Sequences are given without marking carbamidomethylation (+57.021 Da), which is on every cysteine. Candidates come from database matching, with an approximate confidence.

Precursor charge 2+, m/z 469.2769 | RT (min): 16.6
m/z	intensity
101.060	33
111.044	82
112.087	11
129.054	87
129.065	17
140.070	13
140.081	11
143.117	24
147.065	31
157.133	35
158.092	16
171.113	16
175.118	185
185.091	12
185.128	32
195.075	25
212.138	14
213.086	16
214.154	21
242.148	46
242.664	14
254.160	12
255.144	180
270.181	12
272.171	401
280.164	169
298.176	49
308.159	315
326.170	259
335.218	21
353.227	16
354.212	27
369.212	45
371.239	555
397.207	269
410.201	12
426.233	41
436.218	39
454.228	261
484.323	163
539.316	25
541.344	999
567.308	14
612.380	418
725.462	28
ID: [Gln->pyro-Glu]-QTLAGIVPR
ID confidence: 0.99
Calculated monoisotopic mass: 936.5393 Da
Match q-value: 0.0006
Taxon: Dictyostelium discoideum
Stretches of unproven order: Q1-T2
Interpreted peaks: immonium R-NH3 112.09, int AG 129.07, int GI-CO 143.12, int LA-CO 157.13, y1-NH3 158.09, int GI 171.11, y1 175.12, a2 185.09, int LA 185.13, b2-H2O 195.08, b2 213.09, int LAG 242.15, y4²⁺ 242.66, y2-H2O 254.16, y2-NH3 255.14, int GIV 270.18, y2 272.17, a3 298.18, b3-H2O 308.16, b3 326.17, y3-H2O 353.23, y3-NH3 354.21, a4 369.21, y3 371.24, b4 397.21, a5 426.23, b5-H2O 436.22, b5 454.23, y4 484.32, a6 539.32, y5 541.34, b6 567.31, y6 612.38, y7 725.46

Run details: Organisms in this study: Dictyostelium discoideum and Salmonella enterica subsp. enterica serovar Typhimurium str. 14028S. Recorded for this sample: fraction: gel slice 1. Protease: trypsin. Instrument: Q Exactive; fragmentation: HCD.